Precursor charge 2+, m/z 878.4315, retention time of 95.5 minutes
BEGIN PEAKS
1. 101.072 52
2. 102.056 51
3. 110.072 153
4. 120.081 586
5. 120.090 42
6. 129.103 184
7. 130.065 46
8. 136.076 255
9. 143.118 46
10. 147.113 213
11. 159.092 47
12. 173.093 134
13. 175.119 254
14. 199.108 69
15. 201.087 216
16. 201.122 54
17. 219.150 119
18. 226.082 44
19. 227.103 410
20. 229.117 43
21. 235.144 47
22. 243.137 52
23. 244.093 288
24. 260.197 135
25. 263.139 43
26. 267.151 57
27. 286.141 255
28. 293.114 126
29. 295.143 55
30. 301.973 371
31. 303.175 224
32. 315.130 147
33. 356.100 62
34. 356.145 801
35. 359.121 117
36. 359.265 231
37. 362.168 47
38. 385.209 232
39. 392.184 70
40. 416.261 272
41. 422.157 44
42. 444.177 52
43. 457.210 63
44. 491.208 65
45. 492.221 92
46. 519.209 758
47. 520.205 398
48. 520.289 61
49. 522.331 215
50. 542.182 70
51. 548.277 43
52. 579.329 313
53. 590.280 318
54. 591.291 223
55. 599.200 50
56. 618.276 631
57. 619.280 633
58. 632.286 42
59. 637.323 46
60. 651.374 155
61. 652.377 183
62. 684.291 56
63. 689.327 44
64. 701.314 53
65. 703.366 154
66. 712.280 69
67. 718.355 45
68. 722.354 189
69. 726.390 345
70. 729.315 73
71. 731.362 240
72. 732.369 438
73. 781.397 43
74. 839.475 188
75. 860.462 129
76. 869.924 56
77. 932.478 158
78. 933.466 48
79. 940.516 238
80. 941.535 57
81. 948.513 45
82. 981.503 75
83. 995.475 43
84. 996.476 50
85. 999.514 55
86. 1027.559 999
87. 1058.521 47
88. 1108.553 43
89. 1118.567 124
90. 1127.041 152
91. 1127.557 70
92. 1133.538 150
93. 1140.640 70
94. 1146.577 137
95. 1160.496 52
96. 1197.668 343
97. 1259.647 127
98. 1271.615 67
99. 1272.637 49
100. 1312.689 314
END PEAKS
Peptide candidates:
1) AENEDGISTLFYLQR: 99%
Calculated mass: 1754.8475 Da; Intensity explained: 35%; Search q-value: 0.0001; Order not fixed by the main ion series: A1-E2
Annotation:
175.119 → y1+ +R
303.175 → y2+ +Q
416.261 → y3+ +L
579.329 → y4+ +Y
726.390 → y5+ +F
839.475 → y6+ +L
940.516 → y7+ +T
1027.559 → y8+ +S
1140.640 → y9+ +I
1197.668 → y10+ +G
1312.689 → y11+ +D
201.087 → b2+ +AE
315.130 → b3+ +N
444.177 → b4+ +E
729.315 → b7+ +DGI
542.182 → b5-NH3+
599.200 → b6-NH3+
712.280 → b7-NH3+
1160.496 → b11-NH3+
173.093 → a2+
701.314 → a7+
869.924 → precursor-NH3++
286.141 → int DGI
359.121 → int NED
101.072 → imm(Q)
102.056 → imm(E)
120.081 → imm(F)
136.076 → imm(Y)

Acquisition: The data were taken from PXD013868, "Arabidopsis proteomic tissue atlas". Source organism: Arabidopsis thaliana. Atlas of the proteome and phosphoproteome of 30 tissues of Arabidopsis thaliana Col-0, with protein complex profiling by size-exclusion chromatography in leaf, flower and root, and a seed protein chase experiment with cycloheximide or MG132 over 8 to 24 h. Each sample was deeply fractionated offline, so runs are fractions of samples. The sample: strain: Columbia-0; genotype: wild type. Proteolysis: trypsin. Acquired on Q Exactive HF with HCD.